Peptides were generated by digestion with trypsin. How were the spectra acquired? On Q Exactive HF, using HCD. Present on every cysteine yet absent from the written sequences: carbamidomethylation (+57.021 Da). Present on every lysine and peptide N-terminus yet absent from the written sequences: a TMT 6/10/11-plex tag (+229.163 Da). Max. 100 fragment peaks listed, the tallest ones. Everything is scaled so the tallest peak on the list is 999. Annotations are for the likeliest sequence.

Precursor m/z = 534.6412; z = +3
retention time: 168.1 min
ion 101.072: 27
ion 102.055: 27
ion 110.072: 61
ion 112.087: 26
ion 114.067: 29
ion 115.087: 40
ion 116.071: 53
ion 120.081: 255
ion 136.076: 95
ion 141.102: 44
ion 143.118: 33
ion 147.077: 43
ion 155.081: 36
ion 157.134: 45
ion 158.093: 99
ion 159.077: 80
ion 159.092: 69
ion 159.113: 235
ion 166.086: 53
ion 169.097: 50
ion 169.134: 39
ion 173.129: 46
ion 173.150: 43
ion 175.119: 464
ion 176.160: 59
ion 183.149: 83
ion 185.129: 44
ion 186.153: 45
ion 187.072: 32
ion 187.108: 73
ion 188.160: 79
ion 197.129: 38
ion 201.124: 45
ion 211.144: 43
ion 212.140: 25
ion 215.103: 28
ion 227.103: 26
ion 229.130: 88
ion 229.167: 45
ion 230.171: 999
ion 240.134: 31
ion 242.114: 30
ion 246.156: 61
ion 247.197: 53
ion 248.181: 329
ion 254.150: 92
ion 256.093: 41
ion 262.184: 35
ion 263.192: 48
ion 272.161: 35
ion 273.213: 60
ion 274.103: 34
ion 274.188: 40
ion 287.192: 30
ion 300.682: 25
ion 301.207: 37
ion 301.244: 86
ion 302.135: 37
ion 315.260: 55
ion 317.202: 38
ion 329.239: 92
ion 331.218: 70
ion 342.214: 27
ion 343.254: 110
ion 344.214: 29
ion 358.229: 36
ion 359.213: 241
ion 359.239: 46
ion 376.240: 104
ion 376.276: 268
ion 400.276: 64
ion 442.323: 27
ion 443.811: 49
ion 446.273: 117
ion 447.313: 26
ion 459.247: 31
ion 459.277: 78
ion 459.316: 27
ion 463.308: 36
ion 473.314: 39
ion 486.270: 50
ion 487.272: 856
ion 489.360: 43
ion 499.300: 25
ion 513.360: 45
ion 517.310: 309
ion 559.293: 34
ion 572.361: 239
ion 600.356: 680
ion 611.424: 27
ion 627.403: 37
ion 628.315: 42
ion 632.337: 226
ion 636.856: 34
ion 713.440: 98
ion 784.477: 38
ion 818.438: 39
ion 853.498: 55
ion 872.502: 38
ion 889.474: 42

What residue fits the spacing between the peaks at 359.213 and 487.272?
Between the peaks lies a gap of 128.059, matching glutamine (Q), for which the residue mass is 128.059.

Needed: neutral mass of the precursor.
1600.902 Da, the result of (m/z minus 1.00728) times 3.

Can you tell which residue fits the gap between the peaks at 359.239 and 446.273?
The distance between the peaks is 87.034, which fits the residue mass of serine (S), 87.032.

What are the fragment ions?
101.072 = Q immonium; 102.055 = E immonium; 112.087 = R-NH3 immonium; 157.134 = int(IA-CO); 158.093 = y(1)-NH3+; 159.077 = int(AS); 159.113 = int(SV-CO); 169.097 = int(SV-H2O); 173.129 = int(SL-CO); 175.119 = y(1)+; 185.129 = int(IA); 187.072 = int(DA); 187.108 = int(SV); 201.124 = int(SL); 215.103 = int(VD); 229.130 = y(2)-NH3+; 230.171 = tag ion; 246.156 = y(2)+; 254.150 = int(IAS-H2O); 256.093 = int(DAS-H2O); 272.161 = int(IAS); 274.103 = int(DAS); 302.135 = int(SVD); 331.218 = a(1)+; 342.214 = y(3)-NH3+; 359.213 = b(1)+; 359.239 = y(3)+; 446.273 = y(4)+; 459.277 = a(2)+; 487.272 = b(2)+; 499.300 = y(5)-H2O+; 517.310 = y(5)+; 572.361 = a(3)+; 600.356 = b(3)+; 632.337 = y(6)+; 713.440 = b(4)+; 784.477 = b(5)+; 818.438 = y(8)+; 853.498 = b(6)-H2O+; 889.474 = y(9)+

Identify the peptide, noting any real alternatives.
EQIIASVDASLAR (high, 99%)